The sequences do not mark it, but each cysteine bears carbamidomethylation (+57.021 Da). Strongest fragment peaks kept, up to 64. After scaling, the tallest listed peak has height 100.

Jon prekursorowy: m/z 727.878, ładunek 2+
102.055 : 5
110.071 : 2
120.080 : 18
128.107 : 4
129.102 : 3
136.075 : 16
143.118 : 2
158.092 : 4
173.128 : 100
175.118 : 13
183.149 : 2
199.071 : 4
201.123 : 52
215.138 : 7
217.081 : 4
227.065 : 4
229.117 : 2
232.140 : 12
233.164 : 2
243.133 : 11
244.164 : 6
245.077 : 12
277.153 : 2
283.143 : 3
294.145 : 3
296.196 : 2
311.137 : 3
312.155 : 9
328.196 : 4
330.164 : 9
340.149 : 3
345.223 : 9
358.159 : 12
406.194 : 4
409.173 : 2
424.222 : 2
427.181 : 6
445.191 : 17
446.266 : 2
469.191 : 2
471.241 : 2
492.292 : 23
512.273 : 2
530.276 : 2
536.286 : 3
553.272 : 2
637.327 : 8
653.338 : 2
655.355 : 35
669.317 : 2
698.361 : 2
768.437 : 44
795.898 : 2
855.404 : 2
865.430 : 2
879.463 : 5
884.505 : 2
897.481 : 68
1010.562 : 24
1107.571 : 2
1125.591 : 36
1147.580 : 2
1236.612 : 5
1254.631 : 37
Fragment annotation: immonium E = 102.055; immonium F = 120.080; immonium Y = 136.075; y(1)-NH3+ = 158.092; a(2)+ = 173.128; y(1)+ = 175.118; b(2)+ = 201.123; internal LE-CO = 215.138; internal ED-CO = 217.081; internal ED-H2O = 227.065; internal DI = 229.117; y(2)+ = 232.140; internal LE = 243.133; internal ED = 245.077; internal LY = 277.153; internal YF-CO = 283.143; internal YF = 311.137; b(3)-H2O+ = 312.155; y(3)-NH3+ = 328.196; b(3)+ = 330.164; internal LED-H2O = 340.149; y(3)+ = 345.223; internal LED = 358.159; internal ELY = 406.194; internal LYF = 424.222; b(4)-H2O+ = 427.181; b(4)+ = 445.191; internal LEDI = 471.241; y(4)+ = 492.292; y(5)+ = 655.355; y(6)+ = 768.437; y(7)-H2O+ = 879.463; y(7)+ = 897.481; y(8)+ = 1010.562; y(9)-H2O+ = 1107.571; y(9)+ = 1125.591; y(10)-H2O+ = 1236.612; y(10)+ = 1254.631
Interpretation: SLEDIELYFLGR
Reliability: 99%
PTMs: none
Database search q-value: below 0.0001
Source protein: SLC2A8 (MEDL_69043, A0A8S3VKE2)
Protein positions: 453-464
Species: Mytilus edulis
Stretches of unproven order: S1-L2

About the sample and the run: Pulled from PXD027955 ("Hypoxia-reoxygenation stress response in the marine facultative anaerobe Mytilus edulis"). Sample source (organism): Mytilus edulis. Sample conditions: material: digestive gland mitochondria; extract: phosphoprotein enrichment; treatment: normoxic control. Digest: trypsin. The mass spectrometer was Q Exactive.